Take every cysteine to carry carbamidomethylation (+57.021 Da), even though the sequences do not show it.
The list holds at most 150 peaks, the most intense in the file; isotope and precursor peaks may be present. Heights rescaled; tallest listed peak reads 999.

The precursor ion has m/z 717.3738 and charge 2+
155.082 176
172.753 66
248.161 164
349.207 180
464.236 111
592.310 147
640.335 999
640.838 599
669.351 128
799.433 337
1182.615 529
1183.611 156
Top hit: PGPPTNAHVVDTTK [90%]
Chemical formula: C62H100N18O21 | Theoretical neutral mass: 1432.7310 Da | Precursor error: +1.4 ppm | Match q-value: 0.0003 | Source protein: Titin (Ttn, A2ASS6)
Labelled peaks: 155.082 [b2] | 248.161 [y2] | 349.207 [y3] | 464.236 [y4] | 640.335 [y12^2] | 640.838 [y12^2+i] | 799.433 [y7] | 1182.615 [y11] | 1183.611 [y11+i]

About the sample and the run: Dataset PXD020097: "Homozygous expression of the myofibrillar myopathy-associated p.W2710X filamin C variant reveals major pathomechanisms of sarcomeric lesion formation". This sample is of Mus musculus origin. Conditions of this sample: material: soleus muscle fiber sarcoplasm, laser-microdissected; extract: tryptic digest. Proteins were digested with trypsin. The spectra were recorded on Q Exactive.